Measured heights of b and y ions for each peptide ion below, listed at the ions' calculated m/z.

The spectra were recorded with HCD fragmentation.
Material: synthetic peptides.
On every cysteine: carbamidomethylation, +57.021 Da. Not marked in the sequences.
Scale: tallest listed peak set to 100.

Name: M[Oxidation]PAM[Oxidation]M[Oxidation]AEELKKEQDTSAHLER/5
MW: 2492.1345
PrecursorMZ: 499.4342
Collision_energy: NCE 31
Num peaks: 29
175.119 67 y1
209.126 10 y3^2
245.095 19 b2
277.656 67 y4^2
304.162 38 y2
316.133 19 b3
356.690 24 y6^2
407.214 81 y7^2
417.246 95 y3
438.553 19 y11^3
463.168 86 b4
464.728 33 y8^2
481.251 48 y12^3
518.946 57 y13^3
554.305 81 y4
561.960 76 y14^3
593.278 43 y10^2
604.974 86 y15^3
610.203 24 b5
625.342 38 y5
628.653 48 y16^3
657.326 100 y11^2
677.665 19 y17^3
712.374 43 y6
721.373 38 y12^2
750.356 10 y19^3
813.421 38 y7
842.437 14 y14^2
928.448 19 y8

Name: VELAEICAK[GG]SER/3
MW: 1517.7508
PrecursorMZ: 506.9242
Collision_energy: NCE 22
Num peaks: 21
175.119 3 y1
229.118 42 b2
304.162 1 y2
317.169 1 y4^2
342.202 4 b3
352.688 1 y5^2
391.194 7 y3
413.239 2 b4
432.703 6 y6^2
489.245 9 y7^2
542.282 3 b5
553.767 7 y8^2
589.285 32 y9^2
633.331 7 y4
645.827 100 y10^2
655.366 2 b6
704.369 10 y5
710.348 25 y11^2
864.399 15 y6
977.483 6 y7
1106.526 3 y8

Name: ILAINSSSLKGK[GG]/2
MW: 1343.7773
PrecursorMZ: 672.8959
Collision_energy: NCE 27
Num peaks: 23
227.175 55 b2
261.156 8 y1
298.213 73 b3
318.177 14 y2
411.297 10 b4
446.272 17 y3
467.751 6 y8^2
524.293 8 y9^2
525.340 4 b5
559.356 9 y4
559.812 22 y10^2
612.372 3 b6
616.354 12 y11^2
646.388 16 y5
733.420 30 y6
820.452 43 y7
899.520 2 b9
934.495 100 y8
1027.615 2 b10
1047.579 37 y9
1084.636 3 b11
1118.616 60 y10
1231.700 3 y11